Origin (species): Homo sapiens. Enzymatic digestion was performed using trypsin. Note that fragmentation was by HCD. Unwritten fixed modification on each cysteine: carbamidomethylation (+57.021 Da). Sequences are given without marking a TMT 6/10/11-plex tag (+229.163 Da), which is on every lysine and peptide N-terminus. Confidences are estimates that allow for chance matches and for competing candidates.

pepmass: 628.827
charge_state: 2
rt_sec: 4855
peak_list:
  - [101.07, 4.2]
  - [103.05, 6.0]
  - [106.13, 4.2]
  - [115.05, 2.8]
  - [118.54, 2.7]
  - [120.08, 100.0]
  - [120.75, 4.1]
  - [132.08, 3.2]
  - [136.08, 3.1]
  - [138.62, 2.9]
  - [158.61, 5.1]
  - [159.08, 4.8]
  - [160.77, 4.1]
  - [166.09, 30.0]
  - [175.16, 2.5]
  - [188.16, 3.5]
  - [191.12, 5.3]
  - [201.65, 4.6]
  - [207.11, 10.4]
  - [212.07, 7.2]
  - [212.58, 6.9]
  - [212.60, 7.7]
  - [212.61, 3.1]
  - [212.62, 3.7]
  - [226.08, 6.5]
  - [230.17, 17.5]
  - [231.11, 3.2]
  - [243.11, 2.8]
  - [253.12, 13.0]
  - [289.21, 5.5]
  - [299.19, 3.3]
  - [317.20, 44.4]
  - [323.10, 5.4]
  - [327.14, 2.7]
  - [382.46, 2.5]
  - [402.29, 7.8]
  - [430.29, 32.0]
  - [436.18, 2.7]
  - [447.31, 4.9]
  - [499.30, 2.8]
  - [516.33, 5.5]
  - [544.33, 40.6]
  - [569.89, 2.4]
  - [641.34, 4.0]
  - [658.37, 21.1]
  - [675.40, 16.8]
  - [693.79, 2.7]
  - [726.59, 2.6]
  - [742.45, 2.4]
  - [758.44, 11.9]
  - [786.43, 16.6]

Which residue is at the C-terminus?
Phenylalanine (F).

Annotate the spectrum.
166.09 y1 +F; 253.12 y2 +S; 317.20 b1 +S; 430.29 b2 +L; 544.33 b3 +N; 658.37 b4 +N; 786.43 b5 +Q; 641.34 b4-NH3; 289.21 a1; 402.29 a2; 516.33 a3; 758.44 a5; 159.08 internal AS; 243.11 internal NQ; 101.07 Imm-Q; 120.08 Imm-F; 230.17 whole tag

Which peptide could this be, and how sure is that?
SLNNQFASF (99%)